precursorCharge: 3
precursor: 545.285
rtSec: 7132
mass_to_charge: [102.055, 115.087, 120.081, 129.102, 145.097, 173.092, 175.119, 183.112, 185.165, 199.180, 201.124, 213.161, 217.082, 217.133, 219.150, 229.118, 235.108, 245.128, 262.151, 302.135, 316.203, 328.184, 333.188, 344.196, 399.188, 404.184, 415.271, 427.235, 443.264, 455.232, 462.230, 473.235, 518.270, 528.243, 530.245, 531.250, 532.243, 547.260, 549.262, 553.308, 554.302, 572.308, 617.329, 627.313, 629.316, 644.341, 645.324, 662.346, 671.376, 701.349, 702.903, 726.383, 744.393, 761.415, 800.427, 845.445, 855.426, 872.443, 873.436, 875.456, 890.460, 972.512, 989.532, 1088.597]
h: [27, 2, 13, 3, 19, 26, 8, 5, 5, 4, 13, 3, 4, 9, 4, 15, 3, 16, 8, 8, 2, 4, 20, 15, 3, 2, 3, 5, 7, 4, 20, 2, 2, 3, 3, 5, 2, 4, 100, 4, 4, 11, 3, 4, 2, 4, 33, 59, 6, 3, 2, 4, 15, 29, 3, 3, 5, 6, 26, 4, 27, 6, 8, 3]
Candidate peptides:
1. TAEPFVVEVLSEASR, 99%
PTMs: none
Explained intensity: 89%
Backbone bonds with an ion: 13 of 14
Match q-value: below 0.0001
Observed mass: 1632.833 Da
Order taken from the database: T1-A2
Identified fragments:
m/z 175.12: y1
m/z 262.15: y2
m/z 333.19: y3
m/z 462.23: y4
m/z 549.26: y5
m/z 662.35: y6
m/z 761.42: y7
m/z 890.46: y8
m/z 989.53: y9
m/z 1088.60: y10
m/z 173.09: b2
m/z 302.14: b3
m/z 399.19: b4
m/z 645.32: b6
m/z 744.39: b7
m/z 873.44: b8
m/z 972.51: b9
m/z 245.13: y2-17
m/z 531.25: y5-18
m/z 644.34: y6-18
m/z 872.44: y8-18
m/z 528.24: b5-18
m/z 627.31: b6-18
m/z 726.38: b7-18
m/z 855.43: b8-18
m/z 145.10: a2
m/z 617.33: a6
m/z 845.45: a8
m/z 183.11: LS-18 internal
m/z 185.17: VL-28 internal
m/z 201.12: LS internal
m/z 213.16: VL internal
m/z 217.08: SE internal
m/z 229.12: VE internal
m/z 328.18: VVE internal
m/z 344.20: PFV internal
m/z 443.26: PFVV internal
m/z 572.31: PFVVE internal
m/z 671.38: PFVVEV internal
m/z 102.06: imm. E
m/z 120.08: imm. F

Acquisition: The sample was digested using trypsin. Recorded with HCD fragmentation (instrument: Orbitrap Exploris 480).